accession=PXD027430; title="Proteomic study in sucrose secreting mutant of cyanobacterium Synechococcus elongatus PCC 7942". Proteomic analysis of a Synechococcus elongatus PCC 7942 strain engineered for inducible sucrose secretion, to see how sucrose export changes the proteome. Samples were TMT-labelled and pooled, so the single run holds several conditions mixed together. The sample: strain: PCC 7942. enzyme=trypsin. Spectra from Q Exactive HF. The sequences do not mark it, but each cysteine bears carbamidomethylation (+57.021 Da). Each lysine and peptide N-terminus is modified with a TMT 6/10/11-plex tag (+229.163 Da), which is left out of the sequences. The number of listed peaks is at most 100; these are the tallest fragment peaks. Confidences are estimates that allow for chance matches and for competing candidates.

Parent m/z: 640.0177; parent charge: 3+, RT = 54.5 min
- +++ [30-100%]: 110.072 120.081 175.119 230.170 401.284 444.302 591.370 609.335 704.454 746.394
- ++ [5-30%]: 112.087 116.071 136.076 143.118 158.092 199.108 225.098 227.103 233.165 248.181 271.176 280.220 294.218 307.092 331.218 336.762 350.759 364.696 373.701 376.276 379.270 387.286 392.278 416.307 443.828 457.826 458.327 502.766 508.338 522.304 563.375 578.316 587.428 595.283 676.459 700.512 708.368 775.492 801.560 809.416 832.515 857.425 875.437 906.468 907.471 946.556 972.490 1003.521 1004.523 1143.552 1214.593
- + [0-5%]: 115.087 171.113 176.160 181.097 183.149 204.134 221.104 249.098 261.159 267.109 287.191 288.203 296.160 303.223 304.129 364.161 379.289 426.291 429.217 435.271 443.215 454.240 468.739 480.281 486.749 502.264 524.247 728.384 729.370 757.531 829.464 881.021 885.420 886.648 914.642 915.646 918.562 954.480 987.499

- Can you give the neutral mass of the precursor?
  The neutral mass is 1917.031 Da, from (m/z − 1.00728) × 3.

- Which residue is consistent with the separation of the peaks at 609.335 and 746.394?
  gap=137.059; residue=histidine (H); residue mass=137.059

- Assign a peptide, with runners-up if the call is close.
  TLFIAGNPEHSSFIR
Conf.: 99%
Also possible: none

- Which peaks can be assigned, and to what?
  H immonium (110.07), R-NH3 immonium (112.09), F immonium (120.08), y1-NH3+ (158.09), y1+ (175.12), internal PE-CO (199.11), internal HS (225.10), internal PE (227.10), tag ion (230.17), internal LF-CO (233.17), internal EH-H2O (249.10), internal LF (261.16), internal EH (267.11), y2-NH3+ (271.18), y2+ (288.20), a1+ (303.22), b1+ (331.22), internal PEH (364.16), y6-H2O++ (364.70), y6++ (373.70), a2+ (416.31), b2-H2O+ (426.29), y7-H2O++ (429.22), y3+ (435.27), b2+ (444.30), y8++ (486.75), y4+ (522.30), a3+ (563.38), b3+ (591.37), y5+ (609.34), a4+ (676.46), b4+ (704.45), y6-H2O+ (728.38), y6-NH3+ (729.37), y6+ (746.39), b5+ (775.49), b6+ (832.52), y7-H2O+ (857.43), y7+ (875.44), a7+ (918.56), b7+ (946.56), y8-H2O+ (954.48), y8+ (972.49), y10+ (1143.55), y11+ (1214.59)
Probable co-eluting peptide: KLTIPPTLAYGER/3 at m/z 639.72, with y4+ (524.25), y5+ (595.28), b2+ (700.51), y6+ (708.37), b3+ (801.56), y7+ (809.42), y8+ (906.47), b4+ (914.64), y9+ (1003.52)